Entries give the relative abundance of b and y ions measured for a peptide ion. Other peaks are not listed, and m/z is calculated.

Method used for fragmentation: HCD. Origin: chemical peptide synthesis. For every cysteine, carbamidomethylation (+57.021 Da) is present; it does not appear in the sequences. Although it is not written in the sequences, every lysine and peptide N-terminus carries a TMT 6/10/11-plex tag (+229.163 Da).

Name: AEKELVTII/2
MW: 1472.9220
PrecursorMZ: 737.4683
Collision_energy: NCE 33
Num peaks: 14
245.186 3 y2
301.207 2 b1
346.234 1 y3
430.250 3 b2
458.779 13 b4^2+
515.321 32 b5^2+
564.855 67 b6^2+
615.379 100 b7^2+
671.921 64 b8^2+
916.550 2 b4
1029.635 3 b5
1044.687 1 y7
1128.703 4 b6
1229.751 2 b7

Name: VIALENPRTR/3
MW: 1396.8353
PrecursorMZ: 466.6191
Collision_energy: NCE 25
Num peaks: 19
175.119 12 y1
265.164 14 y4^2+
276.167 3 y2
322.185 100 y5^2+
329.239 8 b1
386.707 3 y6^2+
442.323 8 b2
478.767 6 y8^2+
513.360 33 b3
529.320 6 y4
535.309 19 y9^2+
561.845 6 b8^2+
612.369 12 b9^2+
626.444 26 b4
643.363 4 y5
755.486 46 b5
772.406 1 y6
869.529 7 b6
956.527 1 y8

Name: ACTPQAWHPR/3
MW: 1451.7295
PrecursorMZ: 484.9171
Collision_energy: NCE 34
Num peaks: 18
175.119 13 y1
205.119 8 y3^2+
272.172 53 y2
298.159 6 y4^2+
301.207 13 b1
333.677 3 y5^2+
409.231 36 y3
446.233 11 y7^2+
461.238 44 b2
562.286 100 b3
591.290 1 b8^2+
595.310 45 y4
666.347 57 y5
787.397 12 b5
794.406 16 y6
858.434 13 b6
891.458 12 y7
1044.513 3 b7

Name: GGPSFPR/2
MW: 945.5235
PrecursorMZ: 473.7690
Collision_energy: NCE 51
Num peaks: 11
175.119 75 y1
272.172 29 y2
287.192 32 b1
344.213 100 b2
419.240 5 y3
441.266 11 b3
506.272 4 y4
528.298 43 b4
603.325 3 y5
660.346 2 y6
675.366 2 b5

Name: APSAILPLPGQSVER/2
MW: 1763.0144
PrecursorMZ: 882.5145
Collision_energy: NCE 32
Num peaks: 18
175.119 15 y1
301.207 100 b1
304.162 1 y2
398.260 3 b2
485.292 5 b3
490.262 2 y4
556.329 15 b4
669.413 22 b5
732.414 3 y14^2+
772.395 11 y7
782.497 26 b6
879.550 1 b7
885.479 1 y8
982.532 27 y9
992.634 8 b8
1095.616 8 y10
1208.700 2 y11
1463.822 4 y14